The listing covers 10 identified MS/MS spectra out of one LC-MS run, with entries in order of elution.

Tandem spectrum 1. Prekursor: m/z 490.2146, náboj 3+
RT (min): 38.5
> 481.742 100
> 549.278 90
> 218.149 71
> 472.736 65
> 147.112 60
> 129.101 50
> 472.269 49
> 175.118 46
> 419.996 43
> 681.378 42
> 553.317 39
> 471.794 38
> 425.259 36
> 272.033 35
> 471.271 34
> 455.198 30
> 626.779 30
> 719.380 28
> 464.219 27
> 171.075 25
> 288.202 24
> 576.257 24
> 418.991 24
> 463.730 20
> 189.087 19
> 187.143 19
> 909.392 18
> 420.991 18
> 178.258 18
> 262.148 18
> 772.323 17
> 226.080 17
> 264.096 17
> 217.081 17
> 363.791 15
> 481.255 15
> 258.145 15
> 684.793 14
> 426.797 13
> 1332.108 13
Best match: TDTIEHDESHER (confidence 90%)
Matched intensity: 16%
Backbone bonds with an ion: 5 of 11
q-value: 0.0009
Peak annotations:
> 481.742 100 "unknown"
> 549.278 90 "unknown"
> 218.149 71 "unknown"
> 472.736 65 "unknown"
> 147.112 60 "unknown"
> 129.101 50 "unknown"
> 472.269 49 "unknown"
> 175.118 46 "y1"
> 419.996 43 "unknown"
> 681.378 42 "unknown"
> 553.317 39 "unknown"
> 471.794 38 "unknown"
> 425.259 36 "unknown"
> 272.033 35 "unknown"
> 471.271 34 "unknown"
> 455.198 30 "y7^2"
> 626.779 30 "y10^2"
> 719.380 28 "unknown"
> 464.219 27 "unknown"
> 171.075 25 "unknown"
> 288.202 24 "unknown"
> 576.257 24 "y9^2"
> 418.991 24 "unknown"
> 463.730 20 "unknown"
> 189.087 19 "a2"
> 187.143 19 "unknown"
> 909.392 18 "y7"
> 420.991 18 "unknown"
> 178.258 18 "unknown"
> 262.148 18 "unknown"
> 772.323 17 "y6"
> 226.080 17 "unknown"
> 264.096 17 "unknown"
> 217.081 17 "b2"
> 363.791 15 "unknown"
> 481.255 15 "unknown"
> 258.145 15 "unknown"
> 684.793 14 "unknown"
> 426.797 13 "unknown"
> 1332.108 13 "unknown"

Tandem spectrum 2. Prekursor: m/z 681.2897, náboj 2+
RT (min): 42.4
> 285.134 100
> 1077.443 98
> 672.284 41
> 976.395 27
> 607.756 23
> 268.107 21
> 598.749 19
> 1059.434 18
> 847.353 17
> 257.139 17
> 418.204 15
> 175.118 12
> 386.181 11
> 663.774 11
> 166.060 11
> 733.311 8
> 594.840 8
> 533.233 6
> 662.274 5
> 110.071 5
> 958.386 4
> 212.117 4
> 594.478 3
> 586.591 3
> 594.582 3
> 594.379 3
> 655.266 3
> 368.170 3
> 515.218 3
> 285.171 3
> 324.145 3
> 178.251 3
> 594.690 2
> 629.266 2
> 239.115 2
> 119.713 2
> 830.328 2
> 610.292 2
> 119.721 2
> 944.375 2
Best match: FHTENAEDQDR (confidence 99%)
Matched intensity: 83%
Backbone bonds with an ion: 9 of 10
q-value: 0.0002
Peak annotations:
> 285.134 100 "b2"
> 1077.443 98 "y9"
> 672.284 41 "p-H2O^2"
> 976.395 27 "y8"
> 607.756 23 "y10^2"
> 268.107 21 "unknown"
> 598.749 19 "y10-H2O^2"
> 1059.434 18 "y9-H2O"
> 847.353 17 "y7"
> 257.139 17 "a2"
> 418.204 15 "y3"
> 175.118 12 "y1"
> 386.181 11 "b3"
> 663.774 11 "unknown"
> 166.060 11 "unknown"
> 733.311 8 "y6"
> 594.840 8 "unknown"
> 533.233 6 "y4"
> 662.274 5 "y5"
> 110.071 5 "Imm-H"
> 958.386 4 "y8-H2O"
> 212.117 4 "unknown"
> 594.478 3 "unknown"
> 586.591 3 "unknown"
> 594.582 3 "unknown"
> 594.379 3 "unknown"
> 655.266 3 "unknown"
> 368.170 3 "b3-H2O"
> 515.218 3 "b4"
> 285.171 3 "unknown"
> 324.145 3 "unknown"
> 178.251 3 "unknown"
> 594.690 2 "unknown"
> 629.266 2 "b5"
> 239.115 2 "int(HT)"
> 119.713 2 "unknown"
> 830.328 2 "y7-NH3"
> 610.292 2 "unknown"
> 119.721 2 "unknown"
> 944.375 2 "b8"

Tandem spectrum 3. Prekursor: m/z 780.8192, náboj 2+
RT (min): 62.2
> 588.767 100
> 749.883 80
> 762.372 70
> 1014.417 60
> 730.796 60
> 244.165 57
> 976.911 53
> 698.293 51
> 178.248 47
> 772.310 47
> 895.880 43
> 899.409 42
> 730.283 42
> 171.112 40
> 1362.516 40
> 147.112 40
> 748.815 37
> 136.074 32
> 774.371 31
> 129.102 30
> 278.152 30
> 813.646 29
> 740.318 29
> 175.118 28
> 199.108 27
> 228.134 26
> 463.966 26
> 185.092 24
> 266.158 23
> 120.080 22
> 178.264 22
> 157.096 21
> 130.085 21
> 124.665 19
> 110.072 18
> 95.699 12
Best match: TPSNM(ox)DDNTSGFMK (confidence 90%)
Matched intensity: 35%
Backbone bonds with an ion: 5 of 13
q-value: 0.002
Peak annotations:
> 588.767 100 "unknown"
> 749.883 80 "unknown"
> 762.372 70 "unknown"
> 1014.417 60 "y9"
> 730.796 60 "unknown"
> 244.165 57 "unknown"
> 976.911 53 "unknown"
> 698.293 51 "y13-CH4SO^2"
> 178.248 47 "unknown"
> 772.310 47 "p-NH3^2"
> 895.880 43 "unknown"
> 899.409 42 "unknown"
> 730.283 42 "y13^2"
> 171.112 40 "a2"
> 1362.516 40 "y12"
> 147.112 40 "y1"
> 748.815 37 "p-CH4SO^2"
> 136.074 32 "unknown"
> 774.371 31 "unknown"
> 129.102 30 "y1-H2O"
> 278.152 30 "y2"
> 813.646 29 "unknown"
> 740.318 29 "unknown"
> 175.118 28 "unknown"
> 199.108 27 "b2"
> 228.134 26 "unknown"
> 463.966 26 "unknown"
> 185.092 24 "unknown"
> 266.158 23 "unknown"
> 120.080 22 "Imm-F"
> 178.264 22 "unknown"
> 157.096 21 "unknown"
> 130.085 21 "y1-NH3"
> 124.665 19 "unknown"
> 110.072 18 "unknown"
> 95.699 12 "unknown"

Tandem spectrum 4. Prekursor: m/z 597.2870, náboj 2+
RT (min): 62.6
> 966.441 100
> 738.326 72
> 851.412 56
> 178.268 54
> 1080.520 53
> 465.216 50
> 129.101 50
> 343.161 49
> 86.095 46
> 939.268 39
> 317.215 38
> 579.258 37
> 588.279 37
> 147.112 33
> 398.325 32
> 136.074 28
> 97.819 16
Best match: INDLC[+71.0371]VC[+71.0371]GSK (confidence 90%)
Peak annotations:
> 966.441 100 "y8"
> 738.326 72 "y6"
> 851.412 56 "y7"
> 178.268 54 "unknown"
> 1080.520 53 "unknown"
> 465.216 50 "y4"
> 129.101 50 "y1-H2O"
> 343.161 49 "b3"
> 86.095 46 "Imm-L/I"
> 939.268 39 "unknown"
> 317.215 38 "unknown"
> 579.258 37 "unknown"
> 588.279 37 "p-H2O^2"
> 147.112 33 "y1"
> 398.325 32 "unknown"
> 136.074 28 "unknown"
> 97.819 16 "unknown"

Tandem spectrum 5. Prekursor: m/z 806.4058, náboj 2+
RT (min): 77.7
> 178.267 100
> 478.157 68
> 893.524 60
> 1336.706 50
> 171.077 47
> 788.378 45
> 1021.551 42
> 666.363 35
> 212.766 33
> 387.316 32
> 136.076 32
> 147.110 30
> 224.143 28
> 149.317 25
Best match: C[+71.0371]TSDIQLNSGIVYK (confidence 90%)
Peak annotations:
> 178.267 100 "unknown"
> 478.157 68 "b4"
> 893.524 60 "y8"
> 1336.706 50 "y12"
> 171.077 47 "unknown"
> 788.378 45 "unknown"
> 1021.551 42 "y9"
> 666.363 35 "unknown"
> 212.766 33 "unknown"
> 387.316 32 "unknown"
> 136.076 32 "Imm-Y"
> 147.110 30 "y1"
> 224.143 28 "unknown"
> 149.317 25 "unknown"

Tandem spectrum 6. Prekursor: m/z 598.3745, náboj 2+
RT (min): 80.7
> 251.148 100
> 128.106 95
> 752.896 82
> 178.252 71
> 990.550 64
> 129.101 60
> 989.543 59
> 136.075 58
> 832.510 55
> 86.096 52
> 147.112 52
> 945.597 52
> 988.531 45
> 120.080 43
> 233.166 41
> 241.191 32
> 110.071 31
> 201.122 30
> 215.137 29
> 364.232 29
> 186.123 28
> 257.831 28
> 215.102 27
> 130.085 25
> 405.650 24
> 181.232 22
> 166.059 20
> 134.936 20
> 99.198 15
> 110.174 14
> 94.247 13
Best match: LHITSLTVLAK (confidence 90%)
Matched intensity: 37%
Backbone bonds with an ion: 3 of 10
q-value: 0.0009
Peak annotations:
> 251.148 100 "b2"
> 128.106 95 "unknown"
> 752.896 82 "unknown"
> 178.252 71 "unknown"
> 990.550 64 "unknown"
> 129.101 60 "y1-H2O"
> 989.543 59 "unknown"
> 136.075 58 "unknown"
> 832.510 55 "y8"
> 86.096 52 "Imm-L/I"
> 147.112 52 "y1"
> 945.597 52 "y9"
> 988.531 45 "unknown"
> 120.080 43 "unknown"
> 233.166 41 "unknown"
> 241.191 32 "unknown"
> 110.071 31 "Imm-H"
> 201.122 30 "y2-NH3"
> 215.137 29 "unknown"
> 364.232 29 "b3"
> 186.123 28 "unknown"
> 257.831 28 "unknown"
> 215.102 27 "unknown"
> 130.085 25 "y1-NH3"
> 405.650 24 "unknown"
> 181.232 22 "unknown"
> 166.059 20 "unknown"
> 134.936 20 "unknown"
> 99.198 15 "unknown"
> 110.174 14 "unknown"
> 94.247 13 "unknown"

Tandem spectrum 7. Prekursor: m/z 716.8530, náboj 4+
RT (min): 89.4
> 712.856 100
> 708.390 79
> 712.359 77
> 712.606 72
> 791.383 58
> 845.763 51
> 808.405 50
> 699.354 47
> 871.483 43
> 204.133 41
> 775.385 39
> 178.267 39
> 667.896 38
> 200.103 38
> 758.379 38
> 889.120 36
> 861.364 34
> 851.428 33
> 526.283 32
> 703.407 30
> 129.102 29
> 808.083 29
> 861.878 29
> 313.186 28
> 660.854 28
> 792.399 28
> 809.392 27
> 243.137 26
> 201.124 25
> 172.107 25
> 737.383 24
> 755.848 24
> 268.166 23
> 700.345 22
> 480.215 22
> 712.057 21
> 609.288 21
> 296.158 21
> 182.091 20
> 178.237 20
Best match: QAIETANKADQLANDTENSLKEFEGK (confidence 90%)
Matched intensity: 51%
Backbone bonds with an ion: 10 of 25
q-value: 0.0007
Peak annotations:
> 712.856 100 "p-NH3^4 isotope"
> 708.390 79 "unknown"
> 712.359 77 "p-H2O^4"
> 712.606 72 "p-NH3^4"
> 791.383 58 "y14^2"
> 845.763 51 "unknown"
> 808.405 50 "y22^3"
> 699.354 47 "unknown"
> 871.483 43 "unknown"
> 204.133 41 "y2"
> 775.385 39 "unknown"
> 178.267 39 "unknown"
> 667.896 38 "unknown"
> 200.103 38 "b2"
> 758.379 38 "unknown"
> 889.120 36 "y24^3"
> 861.364 34 "unknown"
> 851.428 33 "unknown"
> 526.283 32 "y9^2"
> 703.407 30 "unknown"
> 129.102 29 "y1-H2O"
> 808.083 29 "unknown"
> 861.878 29 "unknown"
> 313.186 28 "b3"
> 660.854 28 "unknown"
> 792.399 28 "b15^2"
> 809.392 27 "unknown"
> 243.137 26 "unknown"
> 201.124 25 "int(SL)"
> 172.107 25 "a2"
> 737.383 24 "y6"
> 755.848 24 "y13^2"
> 268.166 23 "unknown"
> 700.345 22 "unknown"
> 480.215 22 "unknown"
> 712.057 21 "unknown"
> 609.288 21 "y5"
> 296.158 21 "b3-NH3"
> 182.091 20 "b2-H2O"
> 178.237 20 "unknown"

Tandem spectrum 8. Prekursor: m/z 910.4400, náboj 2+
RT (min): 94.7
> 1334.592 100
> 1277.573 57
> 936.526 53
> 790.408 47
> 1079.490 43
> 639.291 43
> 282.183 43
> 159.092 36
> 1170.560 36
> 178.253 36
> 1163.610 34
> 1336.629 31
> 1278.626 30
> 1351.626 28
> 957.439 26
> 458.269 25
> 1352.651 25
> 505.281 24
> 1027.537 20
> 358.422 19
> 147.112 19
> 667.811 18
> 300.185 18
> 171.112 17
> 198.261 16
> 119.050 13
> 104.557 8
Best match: VSIWGPTC[+71.0371]DGLDC[+71.0371]IAK (confidence 90%)
Peak annotations:
> 1334.592 100 "y12"
> 1277.573 57 "y11"
> 936.526 53 "unknown"
> 790.408 47 "y7"
> 1079.490 43 "y9"
> 639.291 43 "y11^2"
> 282.183 43 "b3-H2O"
> 159.092 36 "Imm-W"
> 1170.560 36 "unknown"
> 178.253 36 "unknown"
> 1163.610 34 "unknown"
> 1336.629 31 "unknown"
> 1278.626 30 "unknown"
> 1351.626 28 "unknown"
> 957.439 26 "unknown"
> 458.269 25 "unknown"
> 1352.651 25 "unknown"
> 505.281 24 "y4"
> 1027.537 20 "unknown"
> 358.422 19 "unknown"
> 147.112 19 "y1"
> 667.811 18 "y12^2"
> 300.185 18 "unknown"
> 171.112 17 "int(GL)"
> 198.261 16 "unknown"
> 119.050 13 "unknown"
> 104.557 8 "unknown"

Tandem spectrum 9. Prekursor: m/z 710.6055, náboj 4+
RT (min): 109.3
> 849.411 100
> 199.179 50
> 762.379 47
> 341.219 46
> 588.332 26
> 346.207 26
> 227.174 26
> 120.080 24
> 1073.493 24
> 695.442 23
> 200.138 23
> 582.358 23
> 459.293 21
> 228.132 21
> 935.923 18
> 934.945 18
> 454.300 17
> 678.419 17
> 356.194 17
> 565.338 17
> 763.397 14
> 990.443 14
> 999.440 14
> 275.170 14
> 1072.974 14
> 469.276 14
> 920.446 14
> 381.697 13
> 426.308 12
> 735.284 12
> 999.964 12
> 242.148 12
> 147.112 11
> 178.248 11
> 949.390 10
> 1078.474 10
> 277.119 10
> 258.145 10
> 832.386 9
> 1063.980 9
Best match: LLNIQIFETIYHASM[+15.9949]EASC[+71.0371]ELAQK (confidence 90%)
Peak annotations:
> 849.411 100 "y7"
> 199.179 50 "a2"
> 762.379 47 "y6"
> 341.219 46 "b3"
> 588.332 26 "y5"
> 346.207 26 "y3"
> 227.174 26 "b2"
> 120.080 24 "Imm-F"
> 1073.493 24 "unknown"
> 695.442 23 "b6"
> 200.138 23 "int(LN-CO)"
> 582.358 23 "b5"
> 459.293 21 "y4"
> 228.132 21 "int(LN)"
> 935.923 18 "unknown"
> 934.945 18 "unknown"
> 454.300 17 "b4"
> 678.419 17 "b6-NH3"
> 356.194 17 "unknown"
> 565.338 17 "unknown"
> 763.397 14 "unknown"
> 990.443 14 "y17-H2O^2"
> 999.440 14 "y17^2"
> 275.170 14 "y2"
> 1072.974 14 "y18^2"
> 469.276 14 "int(LNIQ)"
> 920.446 14 "y8"
> 381.697 13 "y6^2"
> 426.308 12 "a4"
> 735.284 12 "unknown"
> 999.964 12 "unknown"
> 242.148 12 "int(IQ)"
> 147.112 11 "y1"
> 178.248 11 "unknown"
> 949.390 10 "unknown"
> 1078.474 10 "unknown"
> 277.119 10 "int(FE)"
> 258.145 10 "y2-NH3"
> 832.386 9 "y7-NH3"
> 1063.980 9 "y18-H2O^2"

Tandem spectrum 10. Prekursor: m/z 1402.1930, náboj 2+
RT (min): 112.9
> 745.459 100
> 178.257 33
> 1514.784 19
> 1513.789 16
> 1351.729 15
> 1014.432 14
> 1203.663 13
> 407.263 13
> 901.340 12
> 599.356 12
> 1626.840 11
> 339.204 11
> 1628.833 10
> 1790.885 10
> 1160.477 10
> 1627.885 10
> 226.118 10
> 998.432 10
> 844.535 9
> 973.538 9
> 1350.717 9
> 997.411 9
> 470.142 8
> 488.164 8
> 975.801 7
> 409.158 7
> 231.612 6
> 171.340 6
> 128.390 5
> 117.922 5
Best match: IDDEQADNLYLYFTEEVPQIFLK (confidence 90%)
Matched intensity: 63%
Backbone bonds with an ion: 8 of 22
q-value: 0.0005
Peak annotations:
> 745.459 100 "y6"
> 178.257 33 "unknown"
> 1514.784 19 "y12 isotope"
> 1513.789 16 "y12"
> 1351.729 15 "unknown"
> 1014.432 14 "b9"
> 1203.663 13 "y10"
> 407.263 13 "y3"
> 901.340 12 "b8"
> 599.356 12 "int(PQIFL)"
> 1626.840 11 "unknown"
> 339.204 11 "int(PQI)"
> 1628.833 10 "unknown"
> 1790.885 10 "unknown"
> 1160.477 10 "b10-NH3"
> 1627.885 10 "unknown"
> 226.118 10 "int(PQ)"
> 998.432 10 "unknown"
> 844.535 9 "y7"
> 973.538 9 "unknown"
> 1350.717 9 "y11"
> 997.411 9 "b9-NH3"
> 470.142 8 "unknown"
> 488.164 8 "int(DDEQ)"
> 975.801 7 "unknown"
> 409.158 7 "unknown"
> 231.612 6 "unknown"
> 171.340 6 "unknown"
> 128.390 5 "unknown"
> 117.922 5 "unknown"

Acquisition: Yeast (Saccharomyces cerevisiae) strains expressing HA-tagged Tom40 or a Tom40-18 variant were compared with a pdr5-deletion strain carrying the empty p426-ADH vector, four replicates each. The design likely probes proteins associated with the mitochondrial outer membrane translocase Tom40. Conditions of this sample: organism: Saccharomyces cerevisiae. Protein cleavage by trypsin. The experiment used HCD for fragmentation.